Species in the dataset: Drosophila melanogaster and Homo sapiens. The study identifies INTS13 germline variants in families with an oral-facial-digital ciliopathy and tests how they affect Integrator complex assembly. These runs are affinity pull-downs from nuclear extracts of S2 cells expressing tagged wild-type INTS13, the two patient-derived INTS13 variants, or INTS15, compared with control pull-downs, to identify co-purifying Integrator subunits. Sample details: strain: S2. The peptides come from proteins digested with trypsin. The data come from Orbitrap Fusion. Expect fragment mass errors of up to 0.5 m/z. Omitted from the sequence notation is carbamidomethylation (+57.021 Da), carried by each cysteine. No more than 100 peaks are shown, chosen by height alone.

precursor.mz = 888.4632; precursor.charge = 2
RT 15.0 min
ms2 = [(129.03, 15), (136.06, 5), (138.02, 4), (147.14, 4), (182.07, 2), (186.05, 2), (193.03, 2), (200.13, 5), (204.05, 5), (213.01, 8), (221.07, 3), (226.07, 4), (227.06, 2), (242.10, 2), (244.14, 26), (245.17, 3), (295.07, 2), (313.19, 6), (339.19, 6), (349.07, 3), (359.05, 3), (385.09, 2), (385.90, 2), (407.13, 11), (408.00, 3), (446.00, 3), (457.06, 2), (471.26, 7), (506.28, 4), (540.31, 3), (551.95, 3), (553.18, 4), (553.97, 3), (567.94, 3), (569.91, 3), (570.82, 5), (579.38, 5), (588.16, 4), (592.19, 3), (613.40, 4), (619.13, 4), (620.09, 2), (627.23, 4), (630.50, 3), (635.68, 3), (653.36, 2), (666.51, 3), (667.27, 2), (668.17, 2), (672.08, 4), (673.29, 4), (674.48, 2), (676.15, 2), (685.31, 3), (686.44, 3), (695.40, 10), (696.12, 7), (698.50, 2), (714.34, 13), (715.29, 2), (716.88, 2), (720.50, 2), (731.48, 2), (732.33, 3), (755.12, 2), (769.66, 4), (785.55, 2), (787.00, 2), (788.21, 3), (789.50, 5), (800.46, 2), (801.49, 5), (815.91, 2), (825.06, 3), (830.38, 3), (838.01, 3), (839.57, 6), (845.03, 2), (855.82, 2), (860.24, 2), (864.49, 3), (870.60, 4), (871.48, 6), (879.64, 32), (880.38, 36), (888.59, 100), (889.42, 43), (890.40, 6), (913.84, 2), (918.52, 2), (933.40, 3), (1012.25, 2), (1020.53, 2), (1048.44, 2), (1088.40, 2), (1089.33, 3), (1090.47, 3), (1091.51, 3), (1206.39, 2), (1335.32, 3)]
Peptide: QAIKEDSQQEIVYPK (near certain)
Error: +1.0 ppm
Matched intensity: 28%
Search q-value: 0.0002
Protein: Tumor-supressor protein (l(3)mbt, O76931)
Location: 1209-1223
Measured neutral mass: 1774.912 Da
Order taken from the database: Q1-A2, K4-D6, S7-E10
Explained peaks: 147.14 y1 | 244.14 y2 | 407.13 y3 | 506.28 y4 | 732.33 y12(2+) | 200.13 b2 | 313.19 b3 | 685.31 b6 | 579.38 b10(2+) | 129.03 y1-18 | 731.48 y6-17 | 182.07 b2-18 | 879.64 p-18(2+) | 880.38 p-17(2+) | 136.06 immonium Y | 408.00 y3 M+1